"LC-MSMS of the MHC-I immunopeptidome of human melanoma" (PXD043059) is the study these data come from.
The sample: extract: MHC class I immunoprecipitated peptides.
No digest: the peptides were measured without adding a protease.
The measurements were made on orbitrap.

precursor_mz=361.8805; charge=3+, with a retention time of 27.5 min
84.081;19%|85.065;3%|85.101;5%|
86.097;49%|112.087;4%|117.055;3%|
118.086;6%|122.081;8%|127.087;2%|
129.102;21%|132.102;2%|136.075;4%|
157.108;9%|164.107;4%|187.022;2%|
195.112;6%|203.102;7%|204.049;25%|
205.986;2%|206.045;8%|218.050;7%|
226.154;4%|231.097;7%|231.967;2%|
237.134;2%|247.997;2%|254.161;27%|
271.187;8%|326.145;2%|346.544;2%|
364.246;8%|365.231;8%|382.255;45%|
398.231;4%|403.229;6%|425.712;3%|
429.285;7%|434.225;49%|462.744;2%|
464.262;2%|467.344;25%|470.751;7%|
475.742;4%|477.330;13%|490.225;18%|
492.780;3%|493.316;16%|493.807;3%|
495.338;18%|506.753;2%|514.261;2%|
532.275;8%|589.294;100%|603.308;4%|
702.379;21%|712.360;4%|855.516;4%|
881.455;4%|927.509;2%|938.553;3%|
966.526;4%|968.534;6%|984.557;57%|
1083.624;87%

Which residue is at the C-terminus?
Valine (V).

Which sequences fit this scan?
RPKLGEREV
Confidence: 0.99

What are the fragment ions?
84.081 -> K-NH3 immonium; 86.097 -> L/I immonium; 112.087 -> R-NH3 immonium; 118.086 -> y1+; 237.134 -> b2-NH3+; 254.161 -> b2+; 364.246 -> b3-H2O+; 365.231 -> b3-NH3+; 382.255 -> b3+; 403.229 -> y3+; 464.262 -> y8++; 467.344 -> a4+; 477.330 -> b4-H2O+; 495.338 -> b4+; 514.261 -> y4-H2O+; 532.275 -> y4+; 589.294 -> y5+; 702.379 -> y6+; 1083.624 -> prec+

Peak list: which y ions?
y1, y3, y4, y5, y6 and y8.

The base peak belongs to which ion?
The ion observed at m/z 589.294 is y5+. It represents the last 5 residues (GEREV), charge 1+.

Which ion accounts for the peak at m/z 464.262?
The ion y8++ accounts for m/z 464.262: the last 8 residues (PKLGEREV), charge 2+.